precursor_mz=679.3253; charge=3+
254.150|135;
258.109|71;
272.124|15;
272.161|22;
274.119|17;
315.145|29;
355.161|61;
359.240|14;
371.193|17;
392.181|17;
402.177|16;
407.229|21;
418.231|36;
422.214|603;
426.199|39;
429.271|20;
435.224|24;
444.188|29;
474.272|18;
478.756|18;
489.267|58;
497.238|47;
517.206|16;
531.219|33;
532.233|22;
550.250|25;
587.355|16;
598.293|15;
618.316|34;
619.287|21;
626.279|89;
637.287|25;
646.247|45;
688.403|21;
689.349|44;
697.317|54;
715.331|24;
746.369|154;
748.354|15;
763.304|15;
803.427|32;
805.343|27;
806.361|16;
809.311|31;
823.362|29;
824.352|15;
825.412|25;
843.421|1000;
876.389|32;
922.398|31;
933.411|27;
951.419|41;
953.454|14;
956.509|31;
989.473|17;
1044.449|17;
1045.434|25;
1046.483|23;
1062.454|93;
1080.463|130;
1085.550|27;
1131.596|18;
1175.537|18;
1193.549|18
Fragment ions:
mz,ion
843.42,y9
422.21,y9^2+
746.37,y8
254.15,b3-H2O
1080.46,b9
1062.45,b9-H2O
258.11,internal QE
355.16,internal PGAE
489.27,y5
497.24,internal PGAEAA
689.35,y7
951.42,b8
426.20,internal PGAEA
418.23,y4
618.32,y6
531.22,internal SWQE
956.51,y10
315.15,internal WQ
823.36,b7
444.19,internal WQE
933.41,b8-H2O
1085.55,y11
637.29,b6
825.41,y9-H2O
550.25,b5
435.22,b4
272.16,b3
407.23,a4
1175.54,b10-H2O
1193.55,b10
478.76,y10^2+
392.18,internal LYD
274.12,internal SW
371.19,internal QEI
402.18,internal SWQ
517.21,internal DSWQ
272.12,internal AEA
Peptide candidates: {"GTLYDSWQEIPGAEAAEAK": 0.99}
Modifications: none
Chemical formula: C90H134N22O32
Theoretical neutral mass: 2034.9535 Da
Share of listed intensity explained: 82%
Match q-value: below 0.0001
Protein: 4-hydroxyphenylpyruvate dioxygenase (hppD, Q1D8M0)
Residues: 135-153
Organism: Myxococcus xanthus

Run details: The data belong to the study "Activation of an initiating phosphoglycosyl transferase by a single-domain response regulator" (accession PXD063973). The sample comes from Myxococcus xanthus DK 1622. Sample details: strain: DK1622 background; material: cells. Protein cleavage by trypsin. For these measurements the instrument was Orbitrap Exploris 480 and fragmentation was done by HCD.